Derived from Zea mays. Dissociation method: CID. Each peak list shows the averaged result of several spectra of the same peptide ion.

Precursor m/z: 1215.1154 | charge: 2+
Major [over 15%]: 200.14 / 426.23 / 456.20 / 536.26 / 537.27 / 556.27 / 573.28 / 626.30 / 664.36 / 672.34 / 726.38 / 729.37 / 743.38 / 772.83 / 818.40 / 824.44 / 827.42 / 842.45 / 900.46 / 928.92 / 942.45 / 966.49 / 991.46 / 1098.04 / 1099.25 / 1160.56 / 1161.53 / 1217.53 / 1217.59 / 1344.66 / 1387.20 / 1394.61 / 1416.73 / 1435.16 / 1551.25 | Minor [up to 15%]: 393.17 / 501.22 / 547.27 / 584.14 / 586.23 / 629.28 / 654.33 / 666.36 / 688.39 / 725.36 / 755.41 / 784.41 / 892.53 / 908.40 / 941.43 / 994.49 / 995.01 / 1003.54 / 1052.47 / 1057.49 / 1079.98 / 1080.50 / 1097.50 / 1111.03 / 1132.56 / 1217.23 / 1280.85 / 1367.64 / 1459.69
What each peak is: y(5)+ (536.26), y(6)+ +K (664.36), y(7)+ +Y (827.42), y(8)+ +D (942.45), y(10)+ +FA (1160.56), y(12)+ +AL (1344.66), y(13)+ +D (1459.69), b(6)+ (573.28), b(7)+ +V (672.34), b(8)+ +A (743.38), b(9)+ +V (842.45), b(15)+ (1416.73), b(23)++ (1132.56), b(5)-H2O+ (426.23), b(7)-H2O+ (654.33), b(8)-H2O+ (725.36), b(9)-H2O+ (824.44), y(5)+ M+1 (537.27)
Top hit: VSLGSEVAVGADALFADYKPTTAF (99%)
Modified residues: none
Calculated monoisotopic mass: 2428.2162 Da
Bond coverage: 13 of 23
Stretches of unproven order: V1-E6, G10-A11, A13-L14, P20-A23